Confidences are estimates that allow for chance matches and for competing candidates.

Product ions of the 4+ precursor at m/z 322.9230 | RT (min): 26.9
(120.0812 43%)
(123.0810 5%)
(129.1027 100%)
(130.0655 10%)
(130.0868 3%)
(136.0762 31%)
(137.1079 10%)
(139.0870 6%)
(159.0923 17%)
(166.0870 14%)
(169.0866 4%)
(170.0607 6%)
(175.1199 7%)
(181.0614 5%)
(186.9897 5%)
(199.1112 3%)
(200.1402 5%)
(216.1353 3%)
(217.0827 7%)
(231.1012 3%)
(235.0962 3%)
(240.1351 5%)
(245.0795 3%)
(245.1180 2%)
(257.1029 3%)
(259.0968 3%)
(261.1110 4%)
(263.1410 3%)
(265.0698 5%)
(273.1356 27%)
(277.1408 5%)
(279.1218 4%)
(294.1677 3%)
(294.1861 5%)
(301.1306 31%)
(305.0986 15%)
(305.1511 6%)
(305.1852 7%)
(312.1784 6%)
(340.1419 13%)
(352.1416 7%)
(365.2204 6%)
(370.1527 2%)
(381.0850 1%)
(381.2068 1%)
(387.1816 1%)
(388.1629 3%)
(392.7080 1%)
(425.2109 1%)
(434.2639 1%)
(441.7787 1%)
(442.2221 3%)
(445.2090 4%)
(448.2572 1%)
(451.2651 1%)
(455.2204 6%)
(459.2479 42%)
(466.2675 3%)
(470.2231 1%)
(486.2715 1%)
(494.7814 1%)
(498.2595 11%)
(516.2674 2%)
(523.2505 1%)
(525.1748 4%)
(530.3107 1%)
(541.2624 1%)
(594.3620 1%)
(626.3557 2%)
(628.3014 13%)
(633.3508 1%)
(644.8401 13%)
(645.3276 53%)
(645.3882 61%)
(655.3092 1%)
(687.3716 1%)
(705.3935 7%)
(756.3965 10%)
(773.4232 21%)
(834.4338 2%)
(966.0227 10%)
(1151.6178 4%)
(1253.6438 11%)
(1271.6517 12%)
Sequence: HYSKKWHRF
Conf.: 99%
Modifications: none
Precursor mass error: +0.3 ppm
Explained intensity: 43%
Protein's organism: Homo sapiens
Stretches of unproven order: H7-R8
What each peak is: 645.3276 -> y4; 120.0812 -> immonium F; 459.2479 -> y3; 136.0762 -> immonium Y; 301.1306 -> b2; 273.1356 -> a2; 773.4232 -> y5; 159.0923 -> immonium W; 166.0870 -> y1; 644.8401 -> precursor^2; 628.3014 -> y4-17; 756.3965 -> y5-17; 1151.6178 -> y8; 216.1353 -> internal SK; 294.1677 -> internal HR; 388.1629 -> b3; 442.2221 -> y3-17; 370.1527 -> b3-18; 451.2651 -> y6^2; 530.3107 -> internal SKKW; 494.7814 -> y7^2

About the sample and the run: The sample derives from Homo sapiens. Sample conditions: material: lung tumor tissue; clinical group: non-small cell lung carcinoma; extract: MHC class I immunoprecipitation (W6/32), eluted peptides. Was there a digestion step? No, the peptides were measured without protease treatment. Instrument: orbitrap.